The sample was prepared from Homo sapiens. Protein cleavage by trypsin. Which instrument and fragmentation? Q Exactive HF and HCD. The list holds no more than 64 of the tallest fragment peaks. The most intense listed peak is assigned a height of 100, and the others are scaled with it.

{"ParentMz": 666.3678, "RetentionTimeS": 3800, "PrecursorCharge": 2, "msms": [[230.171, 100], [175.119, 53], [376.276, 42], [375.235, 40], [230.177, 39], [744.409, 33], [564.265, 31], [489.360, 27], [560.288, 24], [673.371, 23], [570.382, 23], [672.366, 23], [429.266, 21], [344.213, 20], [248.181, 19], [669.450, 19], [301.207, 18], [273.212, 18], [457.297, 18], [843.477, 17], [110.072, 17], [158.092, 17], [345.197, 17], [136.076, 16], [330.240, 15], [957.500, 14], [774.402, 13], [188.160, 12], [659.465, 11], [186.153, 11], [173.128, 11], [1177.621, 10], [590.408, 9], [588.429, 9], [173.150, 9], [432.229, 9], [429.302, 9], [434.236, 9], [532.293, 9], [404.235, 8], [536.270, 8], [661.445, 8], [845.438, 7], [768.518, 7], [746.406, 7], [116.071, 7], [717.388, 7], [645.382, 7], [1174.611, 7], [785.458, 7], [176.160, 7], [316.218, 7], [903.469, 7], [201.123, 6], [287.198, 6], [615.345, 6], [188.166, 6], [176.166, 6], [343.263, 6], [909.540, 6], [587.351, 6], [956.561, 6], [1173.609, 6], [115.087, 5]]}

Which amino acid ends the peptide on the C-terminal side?
Arginine, R.

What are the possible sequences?
  [+229.1629]-AQWGIGDSIR (very high)

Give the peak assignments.
158.092 -> y1-NH3 | 175.119 -> y1 | 230.171 -> cleaved tag | 273.212 -> a1 | 301.207 -> b1 | 375.235 -> y3 | 429.266 -> b2 | 587.351 -> a3 | 615.345 -> b3 | 672.366 -> b4 | 717.388 -> y7 | 785.458 -> b5 | 903.469 -> y8 | 957.500 -> b7

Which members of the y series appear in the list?
y1, y3, y7 and y8.

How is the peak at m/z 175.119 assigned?
m/z: 175.119 | Ion: y1 | Description: the last residue (R), charge 1+

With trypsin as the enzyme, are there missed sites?
Count: 0.

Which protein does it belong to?
SEC14 domain and spectrin repeat-containing protein 1 (SESTD1, Q86VW0), residues 298 to 307.